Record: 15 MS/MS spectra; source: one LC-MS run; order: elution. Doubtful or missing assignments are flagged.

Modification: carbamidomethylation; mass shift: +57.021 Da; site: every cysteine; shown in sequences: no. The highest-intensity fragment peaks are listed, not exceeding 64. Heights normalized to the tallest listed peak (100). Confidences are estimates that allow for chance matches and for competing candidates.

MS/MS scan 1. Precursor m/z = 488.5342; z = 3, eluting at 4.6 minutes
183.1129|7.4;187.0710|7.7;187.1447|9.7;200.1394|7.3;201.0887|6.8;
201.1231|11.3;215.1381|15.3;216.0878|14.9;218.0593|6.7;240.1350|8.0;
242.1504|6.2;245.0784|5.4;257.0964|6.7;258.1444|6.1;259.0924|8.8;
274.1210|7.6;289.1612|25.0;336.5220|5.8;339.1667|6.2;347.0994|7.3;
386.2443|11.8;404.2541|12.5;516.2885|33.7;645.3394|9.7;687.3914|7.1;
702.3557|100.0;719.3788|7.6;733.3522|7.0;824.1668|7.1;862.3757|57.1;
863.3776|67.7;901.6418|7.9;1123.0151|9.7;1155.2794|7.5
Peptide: no confident match

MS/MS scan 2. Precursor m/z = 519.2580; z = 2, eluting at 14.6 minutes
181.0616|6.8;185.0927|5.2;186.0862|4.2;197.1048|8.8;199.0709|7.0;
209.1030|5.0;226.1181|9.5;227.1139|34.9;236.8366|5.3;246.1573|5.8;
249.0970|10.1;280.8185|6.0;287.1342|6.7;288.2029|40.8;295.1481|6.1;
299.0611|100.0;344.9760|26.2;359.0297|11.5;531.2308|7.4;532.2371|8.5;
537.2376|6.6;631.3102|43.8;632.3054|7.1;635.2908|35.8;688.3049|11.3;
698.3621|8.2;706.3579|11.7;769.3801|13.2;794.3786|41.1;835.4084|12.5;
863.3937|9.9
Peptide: SRYNNVER (fairly high)
PTMs: none
Theoretical neutral mass: 1036.5050 Da
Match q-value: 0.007
Source protein: Uncharacterized protein (LMXM_28_0740, E9AZN6)
Location: 197-204
Residues the ladder does not order: S1-R2, V6-E7
Fragment annotation:
mz,ion
227.1139,b2-NH3
287.1342,y2-NH3
631.3102,y5
635.2908,b5
794.3786,y6
835.4084,a7
863.3937,b7

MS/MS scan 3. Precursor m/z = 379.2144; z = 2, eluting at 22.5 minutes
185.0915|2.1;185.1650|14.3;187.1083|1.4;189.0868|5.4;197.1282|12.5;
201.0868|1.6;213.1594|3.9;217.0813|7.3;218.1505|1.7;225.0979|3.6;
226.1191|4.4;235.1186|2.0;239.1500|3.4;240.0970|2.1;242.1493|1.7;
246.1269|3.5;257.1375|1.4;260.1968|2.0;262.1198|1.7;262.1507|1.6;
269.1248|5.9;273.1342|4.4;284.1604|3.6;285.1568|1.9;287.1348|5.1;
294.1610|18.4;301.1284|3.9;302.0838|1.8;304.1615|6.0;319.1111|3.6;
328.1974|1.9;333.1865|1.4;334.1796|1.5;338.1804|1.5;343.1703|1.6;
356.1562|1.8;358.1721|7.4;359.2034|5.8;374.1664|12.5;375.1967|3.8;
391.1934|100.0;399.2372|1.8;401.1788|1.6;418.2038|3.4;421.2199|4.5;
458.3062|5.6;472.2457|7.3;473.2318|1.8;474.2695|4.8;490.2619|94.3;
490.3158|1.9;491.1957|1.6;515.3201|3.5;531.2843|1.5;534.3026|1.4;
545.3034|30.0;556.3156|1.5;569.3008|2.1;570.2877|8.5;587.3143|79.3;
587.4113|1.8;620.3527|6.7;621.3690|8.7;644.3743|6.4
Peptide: GLPVSER (fairly high)
PTMs: none
Theoretical neutral mass: 756.4130 Da
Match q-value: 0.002
Source protein: Kinetoplast-associated protein (LMXM_36_5845, E9AU19)
Location: 29-35
Residues the ladder does not order: G1-L2, E6-R7
Fragment annotation:
mz,ion
187.1083,int(VS)
189.0868,int(SE-CO)
197.1282,int(PV)
217.0813,int(SE)
284.1604,int(PVS)
285.1568,y5-H2O++
287.1348,y2-NH3
294.1610,y5++
304.1615,y2
374.1664,y3-NH3
391.1934,y3
473.2318,y4-NH3
490.2619,y4
569.3008,y5-H2O
570.2877,y5-NH3
587.3143,y5

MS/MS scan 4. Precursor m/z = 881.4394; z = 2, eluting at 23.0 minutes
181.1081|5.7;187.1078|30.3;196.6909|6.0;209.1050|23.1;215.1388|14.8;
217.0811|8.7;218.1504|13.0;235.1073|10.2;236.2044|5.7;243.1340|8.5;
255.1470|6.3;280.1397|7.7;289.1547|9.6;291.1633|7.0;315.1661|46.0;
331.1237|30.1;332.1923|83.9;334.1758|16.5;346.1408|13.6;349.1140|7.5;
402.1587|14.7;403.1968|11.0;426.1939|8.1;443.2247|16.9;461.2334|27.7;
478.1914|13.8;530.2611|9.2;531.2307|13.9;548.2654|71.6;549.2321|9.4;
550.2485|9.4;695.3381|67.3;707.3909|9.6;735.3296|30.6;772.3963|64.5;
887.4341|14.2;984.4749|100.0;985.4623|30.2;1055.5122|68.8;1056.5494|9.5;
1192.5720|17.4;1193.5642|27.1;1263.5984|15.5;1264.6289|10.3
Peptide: LASAGVAHAPDSPAASSPR (fairly high)
PTMs: none
Theoretical neutral mass: 1760.8806 Da
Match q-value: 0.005
Source protein: Uncharacterized protein (LMXM_07_1150, E9ALD4)
Location: 706-724
Residues the ladder does not order: L1-V6, P10-D11, S12-R19
Fragment annotation:
mz,ion
255.1470,y2-NH3
280.1397,int(AHA)
315.1661,int(SAGV)
530.2611,b12-H2O++
707.3909,b8
772.3963,y8
984.4749,y10
1055.5122,y11
1192.5720,y12
1263.5984,y13

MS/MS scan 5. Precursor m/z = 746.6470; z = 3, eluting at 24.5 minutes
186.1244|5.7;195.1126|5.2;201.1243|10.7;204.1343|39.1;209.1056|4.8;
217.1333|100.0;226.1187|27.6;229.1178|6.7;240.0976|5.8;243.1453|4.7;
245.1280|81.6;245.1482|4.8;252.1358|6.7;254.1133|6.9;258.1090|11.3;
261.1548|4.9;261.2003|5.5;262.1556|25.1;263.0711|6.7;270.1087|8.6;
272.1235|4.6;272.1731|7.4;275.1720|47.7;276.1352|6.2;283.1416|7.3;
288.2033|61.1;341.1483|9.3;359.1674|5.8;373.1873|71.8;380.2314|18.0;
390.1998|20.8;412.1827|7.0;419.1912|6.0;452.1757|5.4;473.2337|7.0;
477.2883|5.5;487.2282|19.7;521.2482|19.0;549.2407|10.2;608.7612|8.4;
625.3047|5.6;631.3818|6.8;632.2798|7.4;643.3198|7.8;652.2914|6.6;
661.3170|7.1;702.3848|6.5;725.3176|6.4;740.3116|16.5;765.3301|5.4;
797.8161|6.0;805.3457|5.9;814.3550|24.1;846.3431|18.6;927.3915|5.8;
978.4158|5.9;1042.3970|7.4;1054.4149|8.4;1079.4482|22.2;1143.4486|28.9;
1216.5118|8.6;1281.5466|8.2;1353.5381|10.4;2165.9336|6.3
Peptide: no reliable match

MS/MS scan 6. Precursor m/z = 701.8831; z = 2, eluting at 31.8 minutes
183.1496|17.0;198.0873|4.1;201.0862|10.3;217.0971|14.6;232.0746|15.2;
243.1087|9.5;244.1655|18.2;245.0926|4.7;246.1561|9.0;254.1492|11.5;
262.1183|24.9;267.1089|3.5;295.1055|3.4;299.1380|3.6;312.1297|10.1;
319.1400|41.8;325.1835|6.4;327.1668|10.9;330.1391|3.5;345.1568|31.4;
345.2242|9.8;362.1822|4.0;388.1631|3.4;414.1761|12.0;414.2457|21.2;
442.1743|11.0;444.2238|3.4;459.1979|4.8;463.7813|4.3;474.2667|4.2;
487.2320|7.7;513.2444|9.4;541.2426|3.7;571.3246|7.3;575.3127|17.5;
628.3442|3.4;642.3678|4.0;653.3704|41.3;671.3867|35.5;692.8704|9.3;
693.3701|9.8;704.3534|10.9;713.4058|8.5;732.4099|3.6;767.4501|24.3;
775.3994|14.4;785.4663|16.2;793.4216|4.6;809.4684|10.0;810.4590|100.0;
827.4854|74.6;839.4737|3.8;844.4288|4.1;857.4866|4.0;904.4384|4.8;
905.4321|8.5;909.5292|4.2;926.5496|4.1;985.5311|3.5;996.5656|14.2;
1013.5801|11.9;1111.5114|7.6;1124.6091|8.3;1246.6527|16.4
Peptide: FNGASVPASAIGRR (fairly high)
PTMs: none
Theoretical neutral mass: 1401.7477 Da
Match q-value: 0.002
Residues the ladder does not order: P7-R14
Fragment annotation:
mz,ion
243.1087,int(NGA)
245.0926,b2-NH3
262.1183,b2
319.1400,b3
327.1668,int(PASA)
330.1391,int(NGAS)
414.2457,y8++
459.1979,b5-H2O
463.7813,y9++
571.3246,y12++
628.3442,y13++
642.3678,y6-NH3
692.8704,precursor-H2O++
693.3701,precursor-NH3++
713.4058,y7-NH3
809.4684,y8-H2O
810.4590,y8-NH3
827.4854,y8
909.5292,y9-NH3
926.5496,y9
996.5656,y10-NH3
1013.5801,y10
1124.6091,y12-NH3

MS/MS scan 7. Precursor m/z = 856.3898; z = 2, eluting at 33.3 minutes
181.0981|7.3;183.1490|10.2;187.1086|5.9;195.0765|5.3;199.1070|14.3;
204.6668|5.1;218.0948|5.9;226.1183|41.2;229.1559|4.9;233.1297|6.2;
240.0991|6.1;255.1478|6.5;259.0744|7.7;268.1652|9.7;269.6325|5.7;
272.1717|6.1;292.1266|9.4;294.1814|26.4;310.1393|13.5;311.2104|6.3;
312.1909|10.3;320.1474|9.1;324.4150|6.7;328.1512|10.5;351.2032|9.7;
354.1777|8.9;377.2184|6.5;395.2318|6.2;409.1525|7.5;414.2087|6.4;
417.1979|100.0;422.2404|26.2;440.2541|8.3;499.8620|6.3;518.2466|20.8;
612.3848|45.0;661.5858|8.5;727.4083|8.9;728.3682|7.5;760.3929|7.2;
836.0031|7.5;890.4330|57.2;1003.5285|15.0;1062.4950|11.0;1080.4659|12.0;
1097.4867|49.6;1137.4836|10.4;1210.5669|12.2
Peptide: unidentified

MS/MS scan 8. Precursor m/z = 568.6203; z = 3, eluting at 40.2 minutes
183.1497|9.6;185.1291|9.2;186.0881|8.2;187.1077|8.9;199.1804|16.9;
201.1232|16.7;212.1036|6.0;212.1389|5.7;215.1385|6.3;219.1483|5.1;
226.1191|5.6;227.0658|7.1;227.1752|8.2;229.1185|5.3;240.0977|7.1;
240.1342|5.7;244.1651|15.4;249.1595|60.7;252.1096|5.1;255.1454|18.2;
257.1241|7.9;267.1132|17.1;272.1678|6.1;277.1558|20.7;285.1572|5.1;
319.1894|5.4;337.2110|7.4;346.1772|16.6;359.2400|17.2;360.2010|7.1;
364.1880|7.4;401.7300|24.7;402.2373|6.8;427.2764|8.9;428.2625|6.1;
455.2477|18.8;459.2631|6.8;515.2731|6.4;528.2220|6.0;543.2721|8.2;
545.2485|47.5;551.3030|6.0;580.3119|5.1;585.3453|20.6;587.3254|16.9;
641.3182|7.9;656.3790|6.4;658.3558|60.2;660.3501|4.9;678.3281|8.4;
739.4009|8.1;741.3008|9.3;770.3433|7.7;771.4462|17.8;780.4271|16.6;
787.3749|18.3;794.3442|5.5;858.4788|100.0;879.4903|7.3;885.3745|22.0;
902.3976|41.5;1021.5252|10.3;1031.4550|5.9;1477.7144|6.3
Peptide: RLCDLEDEASALRR (fairly high)
PTMs: only the fixed ones
Theoretical neutral mass: 1702.8421 Da
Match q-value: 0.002
Source protein: Flagellar attachment zone protein 1 conserved domain-containing protein (LMXM_22_1320, E9AVW4)
Location: 3596-3609
Residues the ladder does not order: R1-D4, L5-E6, A9-R14
Fragment annotation:
mz,ion
337.2110,y6++
401.7300,y7++
427.2764,y3-NH3
428.2625,int(SALR)
528.2220,b4-NH3
545.2485,b4
580.3119,y10++
585.3453,y5-NH3
641.3182,b5-NH3
656.3790,y6-NH3
678.3281,b12-H2O++
770.3433,b6-NH3
787.3749,b6
885.3745,b7-NH3
902.3976,b7
1031.4550,b8

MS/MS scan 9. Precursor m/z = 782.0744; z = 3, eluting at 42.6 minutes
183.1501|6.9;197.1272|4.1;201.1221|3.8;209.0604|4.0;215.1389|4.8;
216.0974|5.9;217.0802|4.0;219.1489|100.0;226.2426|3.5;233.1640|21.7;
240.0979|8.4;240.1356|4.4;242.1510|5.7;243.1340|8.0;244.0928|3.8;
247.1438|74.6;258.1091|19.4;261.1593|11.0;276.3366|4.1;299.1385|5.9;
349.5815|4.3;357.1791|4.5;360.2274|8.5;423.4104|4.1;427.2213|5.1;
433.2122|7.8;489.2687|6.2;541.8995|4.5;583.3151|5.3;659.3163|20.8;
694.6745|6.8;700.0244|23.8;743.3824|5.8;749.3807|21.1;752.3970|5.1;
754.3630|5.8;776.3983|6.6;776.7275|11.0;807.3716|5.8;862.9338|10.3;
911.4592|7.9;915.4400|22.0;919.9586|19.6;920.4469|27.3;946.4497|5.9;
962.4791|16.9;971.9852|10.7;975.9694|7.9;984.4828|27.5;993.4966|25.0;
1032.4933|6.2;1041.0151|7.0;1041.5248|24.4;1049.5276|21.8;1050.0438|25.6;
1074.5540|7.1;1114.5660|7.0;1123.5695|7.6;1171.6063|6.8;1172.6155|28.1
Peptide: VFLENNTIEIAERRPENSGR (medium)
Fragment annotation:
mz,ion
197.1272,int(TI-H2O)
215.1389,int(TI)
216.0974,int(NT)
219.1489,a2
233.1640,int(FL-CO)
243.1340,int(LE)
244.0928,int(EN)
247.1438,b2
261.1593,int(FL)
357.1791,int(LEN)
360.2274,b3
433.2122,y4
489.2687,b4
659.3163,y6
700.0244,y18+++
776.3983,precursor-NH3+++
776.7275,precursor-NH3+++ M+1
862.9338,y15-NH3++
919.9586,y16-NH3++
984.4828,y17-NH3++
1041.0151,y18-NH3++
1049.5276,y18++
1114.5660,y19-NH3++
1171.6063,y10

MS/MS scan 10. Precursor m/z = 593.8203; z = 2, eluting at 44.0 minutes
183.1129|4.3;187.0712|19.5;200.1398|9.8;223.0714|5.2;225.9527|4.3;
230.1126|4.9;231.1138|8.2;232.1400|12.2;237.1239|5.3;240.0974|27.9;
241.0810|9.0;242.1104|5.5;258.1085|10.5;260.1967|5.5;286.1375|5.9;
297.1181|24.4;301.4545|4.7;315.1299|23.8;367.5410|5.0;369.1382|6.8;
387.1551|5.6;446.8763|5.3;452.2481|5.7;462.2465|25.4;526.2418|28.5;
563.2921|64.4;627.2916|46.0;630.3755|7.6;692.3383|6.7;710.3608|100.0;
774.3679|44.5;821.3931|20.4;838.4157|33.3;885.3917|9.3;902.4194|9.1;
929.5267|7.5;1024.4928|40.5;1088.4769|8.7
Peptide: EQGLEEQLLK (medium)
Fragment annotation:
mz,ion
230.1126,a2
240.0974,b2-H2O
241.0810,b2-NH3
258.1085,b2
260.1967,y2
297.1181,b3-H2O
315.1299,b3
630.3755,y5
929.5267,y8
Looks chimeric with: VGEQFTGM[Oxidation]FR [z=2] - b3 286.1375, y4 526.2418, y5 627.2916, y7 902.4194, y9 1088.4769

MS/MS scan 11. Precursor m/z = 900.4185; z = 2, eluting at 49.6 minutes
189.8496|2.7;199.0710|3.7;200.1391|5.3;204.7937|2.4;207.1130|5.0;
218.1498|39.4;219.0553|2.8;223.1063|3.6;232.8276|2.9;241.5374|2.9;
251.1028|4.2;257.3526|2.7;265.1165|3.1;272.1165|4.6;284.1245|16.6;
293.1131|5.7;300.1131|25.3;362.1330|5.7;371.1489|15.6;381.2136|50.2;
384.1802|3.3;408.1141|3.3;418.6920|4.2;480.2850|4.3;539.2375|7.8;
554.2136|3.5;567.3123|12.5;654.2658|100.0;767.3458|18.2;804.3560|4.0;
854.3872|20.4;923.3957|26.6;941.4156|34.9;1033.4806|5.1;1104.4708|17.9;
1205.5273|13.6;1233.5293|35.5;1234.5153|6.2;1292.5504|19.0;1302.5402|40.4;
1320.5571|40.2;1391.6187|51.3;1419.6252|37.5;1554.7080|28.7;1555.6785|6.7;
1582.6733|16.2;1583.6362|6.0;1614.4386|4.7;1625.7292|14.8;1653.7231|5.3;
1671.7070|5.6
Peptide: no peptide assigned

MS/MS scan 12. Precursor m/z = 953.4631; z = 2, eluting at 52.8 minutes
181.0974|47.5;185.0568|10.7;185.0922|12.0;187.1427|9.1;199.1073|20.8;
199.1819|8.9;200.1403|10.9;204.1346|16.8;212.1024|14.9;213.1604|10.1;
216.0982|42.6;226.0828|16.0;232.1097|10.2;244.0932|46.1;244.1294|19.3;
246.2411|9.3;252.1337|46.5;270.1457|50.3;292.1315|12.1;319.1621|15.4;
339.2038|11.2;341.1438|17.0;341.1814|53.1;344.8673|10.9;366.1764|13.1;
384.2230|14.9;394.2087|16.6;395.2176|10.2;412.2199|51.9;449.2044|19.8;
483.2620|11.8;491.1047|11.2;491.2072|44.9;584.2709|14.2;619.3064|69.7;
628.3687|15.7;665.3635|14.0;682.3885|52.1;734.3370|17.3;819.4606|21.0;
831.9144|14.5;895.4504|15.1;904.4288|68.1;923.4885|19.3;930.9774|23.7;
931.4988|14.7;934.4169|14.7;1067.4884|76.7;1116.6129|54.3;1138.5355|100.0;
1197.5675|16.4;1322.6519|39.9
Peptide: unassigned

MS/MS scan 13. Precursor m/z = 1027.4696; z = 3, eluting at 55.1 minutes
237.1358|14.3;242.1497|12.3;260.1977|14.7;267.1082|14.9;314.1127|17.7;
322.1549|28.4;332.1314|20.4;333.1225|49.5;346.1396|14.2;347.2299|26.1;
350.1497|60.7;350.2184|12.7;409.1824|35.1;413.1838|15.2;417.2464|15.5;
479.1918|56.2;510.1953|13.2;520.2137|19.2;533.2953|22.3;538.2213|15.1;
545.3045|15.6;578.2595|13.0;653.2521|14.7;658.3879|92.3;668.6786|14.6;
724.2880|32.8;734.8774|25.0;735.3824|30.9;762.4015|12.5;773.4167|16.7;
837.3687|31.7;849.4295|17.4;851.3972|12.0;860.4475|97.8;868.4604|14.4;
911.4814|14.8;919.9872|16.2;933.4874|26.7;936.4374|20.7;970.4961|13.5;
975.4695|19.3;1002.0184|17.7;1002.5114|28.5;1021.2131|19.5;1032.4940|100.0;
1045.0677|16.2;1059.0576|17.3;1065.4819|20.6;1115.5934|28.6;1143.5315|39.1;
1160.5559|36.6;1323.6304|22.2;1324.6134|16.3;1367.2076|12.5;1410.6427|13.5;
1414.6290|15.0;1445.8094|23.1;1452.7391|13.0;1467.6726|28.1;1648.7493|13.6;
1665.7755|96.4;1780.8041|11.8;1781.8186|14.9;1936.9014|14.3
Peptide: unidentified

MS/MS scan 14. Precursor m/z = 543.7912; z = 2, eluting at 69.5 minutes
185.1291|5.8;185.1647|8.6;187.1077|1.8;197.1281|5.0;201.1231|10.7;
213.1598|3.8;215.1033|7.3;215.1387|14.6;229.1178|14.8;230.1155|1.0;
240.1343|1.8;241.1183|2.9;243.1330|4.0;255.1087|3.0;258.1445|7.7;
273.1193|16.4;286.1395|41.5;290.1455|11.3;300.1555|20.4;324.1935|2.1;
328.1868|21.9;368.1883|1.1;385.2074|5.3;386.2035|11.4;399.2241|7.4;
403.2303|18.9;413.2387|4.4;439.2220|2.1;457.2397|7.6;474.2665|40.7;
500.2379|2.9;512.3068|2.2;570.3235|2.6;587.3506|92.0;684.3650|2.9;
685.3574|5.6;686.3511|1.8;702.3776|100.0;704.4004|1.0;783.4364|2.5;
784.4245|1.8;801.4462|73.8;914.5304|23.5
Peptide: VDAVTPESLR (low)
Fragment annotation:
mz,ion
187.1077,a2
201.1231,int(VT)
215.1033,b2
258.1445,a3
286.1395,b3
385.2074,b4
684.3650,y6-H2O
685.3574,y6-NH3
702.3776,y6
783.4364,y7-H2O
784.4245,y7-NH3
801.4462,y7

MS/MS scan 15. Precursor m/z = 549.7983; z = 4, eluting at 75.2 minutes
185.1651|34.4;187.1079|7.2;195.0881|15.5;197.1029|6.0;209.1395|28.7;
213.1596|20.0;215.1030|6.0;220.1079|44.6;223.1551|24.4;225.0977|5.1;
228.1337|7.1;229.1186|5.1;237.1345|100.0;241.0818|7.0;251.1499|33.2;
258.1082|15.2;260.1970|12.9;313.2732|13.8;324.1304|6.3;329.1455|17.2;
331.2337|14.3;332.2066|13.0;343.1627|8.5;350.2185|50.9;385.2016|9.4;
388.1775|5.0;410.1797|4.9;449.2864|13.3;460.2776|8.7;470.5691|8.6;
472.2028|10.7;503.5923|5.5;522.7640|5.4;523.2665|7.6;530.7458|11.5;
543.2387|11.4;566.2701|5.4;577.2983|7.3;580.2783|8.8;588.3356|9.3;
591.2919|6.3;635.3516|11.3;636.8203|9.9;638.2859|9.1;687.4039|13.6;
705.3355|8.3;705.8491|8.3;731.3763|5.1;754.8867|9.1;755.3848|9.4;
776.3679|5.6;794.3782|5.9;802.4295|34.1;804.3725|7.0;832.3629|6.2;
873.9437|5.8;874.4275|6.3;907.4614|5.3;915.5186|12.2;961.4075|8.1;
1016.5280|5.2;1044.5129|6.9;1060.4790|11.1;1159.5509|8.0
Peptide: not identified

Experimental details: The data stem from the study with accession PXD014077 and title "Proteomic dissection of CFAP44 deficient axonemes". Sample from Leishmania mexicana MHOM/GT/2001/U1103. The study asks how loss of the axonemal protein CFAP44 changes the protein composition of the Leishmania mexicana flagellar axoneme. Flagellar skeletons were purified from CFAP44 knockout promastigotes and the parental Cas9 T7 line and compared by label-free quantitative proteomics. Promastigotes extracted with 1% octylglucoside, then 1M NaCl; flagellar skeletons purified by sucrose gradient centrifugation; FASP tryptic digestion; LC-MS/MS on Q Exactive; label-free quantitation (SINQ). Sample details: strain: MHOM/GT/2001/U1103 Cas9 T7; material: flagellar skeletons (axonemes) of promastigotes; genotype: parental (Cas9 T7); extract: detergent- and salt-insoluble flagellar skeleton fraction. enzyme=trypsin. The fragmentation method was HCD, and the measurements were made on Q Exactive.